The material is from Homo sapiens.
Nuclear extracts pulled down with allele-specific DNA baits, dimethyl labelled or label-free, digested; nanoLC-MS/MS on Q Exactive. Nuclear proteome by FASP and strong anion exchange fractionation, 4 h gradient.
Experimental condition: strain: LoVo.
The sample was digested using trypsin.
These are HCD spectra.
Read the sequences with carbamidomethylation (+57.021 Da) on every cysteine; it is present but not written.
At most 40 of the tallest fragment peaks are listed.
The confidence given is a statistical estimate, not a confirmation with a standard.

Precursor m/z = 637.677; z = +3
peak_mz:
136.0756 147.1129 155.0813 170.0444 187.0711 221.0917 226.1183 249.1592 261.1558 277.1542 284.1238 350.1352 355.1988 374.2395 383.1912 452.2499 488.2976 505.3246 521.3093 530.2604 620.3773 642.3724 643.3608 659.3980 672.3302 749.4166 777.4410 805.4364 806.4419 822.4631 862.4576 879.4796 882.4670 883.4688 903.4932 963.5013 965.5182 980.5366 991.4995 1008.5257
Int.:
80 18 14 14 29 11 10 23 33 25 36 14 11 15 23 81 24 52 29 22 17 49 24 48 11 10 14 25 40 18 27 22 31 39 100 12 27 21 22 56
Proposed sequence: (+43.01)-RLFAKYGEPGEVFINK, firm, 98%
Modifications: carbamylation on the N-terminus
Formula: C89H135N23O24
Bond coverage: 11 of 15
Source protein: Splicing factor, proline- and glutamine-rich (SFPQ, P23246)
Protein's organism: Homo sapiens
Observed mass: 1910.009 Da
Marked peaks:
147.1129	y1
261.1558	y2
374.2395	y3
521.3093	y4
620.3773	y5
749.4166	y6
806.4419	y7
903.4932	y8
452.2499	y8++
659.3980	b5
822.4631	b6
879.4796	b7
1008.5257	b8
642.3724	b5-NH3
805.4364	b6-NH3
862.4576	b7-NH3
991.4995	b8-NH3
980.5366	a8
155.0813	internal PG
187.0711	internal GE
221.0917	internal YG
284.1238	internal GEP
350.1352	internal YGE
383.1912	internal PGEV
530.2604	internal PGEVF
136.0756	imm Y